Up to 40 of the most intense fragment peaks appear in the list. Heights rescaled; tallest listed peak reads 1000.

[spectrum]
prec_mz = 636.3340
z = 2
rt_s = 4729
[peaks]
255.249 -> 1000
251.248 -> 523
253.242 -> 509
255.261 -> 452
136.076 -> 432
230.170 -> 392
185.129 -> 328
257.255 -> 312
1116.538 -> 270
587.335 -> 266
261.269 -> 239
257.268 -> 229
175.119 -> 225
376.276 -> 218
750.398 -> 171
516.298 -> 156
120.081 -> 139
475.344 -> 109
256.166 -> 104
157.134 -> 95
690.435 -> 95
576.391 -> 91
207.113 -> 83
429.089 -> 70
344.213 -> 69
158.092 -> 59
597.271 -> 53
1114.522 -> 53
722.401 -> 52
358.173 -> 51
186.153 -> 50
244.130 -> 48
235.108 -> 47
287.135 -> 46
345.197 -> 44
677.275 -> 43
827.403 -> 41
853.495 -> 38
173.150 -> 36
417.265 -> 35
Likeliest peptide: (+229.16)-NTAAYFAER
Confidence: 0.99
Modifications: a TMT 6/10/11-plex tag on the N-terminus | Formula: C54[13C]4H87N14[15N]O17 | Calculated monoisotopic mass: 1270.6509 Da | Intensity explained: 30% | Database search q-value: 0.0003 | From protein: Annexin (A0A3Q2DJ31) | Position in protein: 428-436 | Species: Cyprinodon variegatus | Neutral mass: 1270.653 Da | Residues whose order the peaks leave open: F6-E8
Fragment matches:
120.081  imm F
136.076  imm Y
158.092  y1-NH3
175.119  y1
230.170  tag ion
244.130  internal TAA
287.135  y2-NH3
344.213  b1
358.173  y3-NH3
417.265  a2
516.298  b3
587.335  b4
722.401  a5
750.398  b5
827.403  y7

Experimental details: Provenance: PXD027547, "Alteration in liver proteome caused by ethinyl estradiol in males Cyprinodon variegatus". The specimen is from Cyprinodon variegatus. The sample: run type: fraction series; material: liver; sex: male; TMT mix: 5 ethinyl estradiol 100 ng/L pools and 5 solvent control (DMSO) pools; time: 7 days exposure. Proteins were cut into peptides with trypsin. Spectrometer: LTQ Orbitrap Elite.